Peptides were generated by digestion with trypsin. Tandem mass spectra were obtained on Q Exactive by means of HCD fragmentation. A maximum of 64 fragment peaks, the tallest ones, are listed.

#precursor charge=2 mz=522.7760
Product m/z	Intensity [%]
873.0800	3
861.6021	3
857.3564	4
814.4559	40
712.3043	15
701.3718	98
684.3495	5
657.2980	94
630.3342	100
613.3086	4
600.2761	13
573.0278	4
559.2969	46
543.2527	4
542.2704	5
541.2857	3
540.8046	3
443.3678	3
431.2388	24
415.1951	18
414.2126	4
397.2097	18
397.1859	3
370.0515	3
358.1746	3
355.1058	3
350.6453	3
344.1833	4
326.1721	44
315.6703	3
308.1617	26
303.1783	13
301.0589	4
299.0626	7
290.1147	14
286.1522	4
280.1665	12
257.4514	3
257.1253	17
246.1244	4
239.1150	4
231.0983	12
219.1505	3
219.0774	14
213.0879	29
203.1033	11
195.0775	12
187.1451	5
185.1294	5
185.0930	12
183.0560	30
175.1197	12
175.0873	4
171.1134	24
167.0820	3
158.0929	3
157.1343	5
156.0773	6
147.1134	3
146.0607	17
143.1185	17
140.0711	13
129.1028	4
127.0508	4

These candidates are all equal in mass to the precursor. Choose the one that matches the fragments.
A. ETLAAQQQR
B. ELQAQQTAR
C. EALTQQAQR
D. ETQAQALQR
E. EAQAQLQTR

ETLAAQQQR, choice A.

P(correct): 99%
Annotation: internal LA-CO 157.1343; y1-NH3 158.0929; y1 175.1197; internal LA 185.1294; a2 203.1033; b2-H2O 213.0879; b2 231.0983; internal QQ 257.1253; y2-NH3 286.1522; y2 303.1783; y5^2 315.6703; b3-H2O 326.1721; b3 344.1833; b4-H2O 397.2097; y3-NH3 414.2126; y3 431.2388; y4-H2O 541.2857; y4-NH3 542.2704; y4 559.2969; y5-NH3 613.3086; y5 630.3342; y6-NH3 684.3495; y6 701.3718; y7 814.4559